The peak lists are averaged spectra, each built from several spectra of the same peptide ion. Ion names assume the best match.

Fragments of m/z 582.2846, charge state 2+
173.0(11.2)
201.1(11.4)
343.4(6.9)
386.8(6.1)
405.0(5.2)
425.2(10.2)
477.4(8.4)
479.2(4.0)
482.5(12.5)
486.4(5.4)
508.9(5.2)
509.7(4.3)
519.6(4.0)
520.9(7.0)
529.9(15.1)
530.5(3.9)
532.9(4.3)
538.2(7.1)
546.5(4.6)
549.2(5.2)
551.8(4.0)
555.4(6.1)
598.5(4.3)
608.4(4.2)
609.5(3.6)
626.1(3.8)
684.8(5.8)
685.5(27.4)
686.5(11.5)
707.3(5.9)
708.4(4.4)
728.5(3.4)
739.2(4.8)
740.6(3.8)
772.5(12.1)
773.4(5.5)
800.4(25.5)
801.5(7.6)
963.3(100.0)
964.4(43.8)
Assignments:
| m/z | ion |
|---|---|
| 425.2 | y3 +YDK |
| 538.2 | y4 +I |
| 685.5 | y5 +F |
| 343.4 | y5^2 |
| 800.4 | y6 +D |
| 963.3 | y7 +Y |
| 482.5 | y7^2 |
| 201.1 | b2 +SL |
| 479.2 | b4 +YD |
| 626.1 | b5 +F |
| 739.2 | b6 +I |
| 529.9 | y8-H2O^2 |
| 608.4 | b5-H2O |
| 173.0 | a2 |
| 686.5 | y5+i |
| 801.5 | y6+i |
| 964.4 | y7+i |
Peptide call: SLYDFIYDK
Estimated confidence: confident, 99%
Mods: none | Theoretical neutral mass: 1162.5546 Da | Intensity explained: 71% | Bonds covered: 5 of 8 | Protein match: tRNA nucleotidyltransferase cca2 (cca2, Q9Y7U9) | Protein positions: 416-424 | Residues whose order the peaks leave open: S1-L2, Y7-K9

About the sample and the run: The sample comes from Schizosaccharomyces pombe. Which fragmentation method? CID. MS2 resolution: low (0.5 m/z tolerance).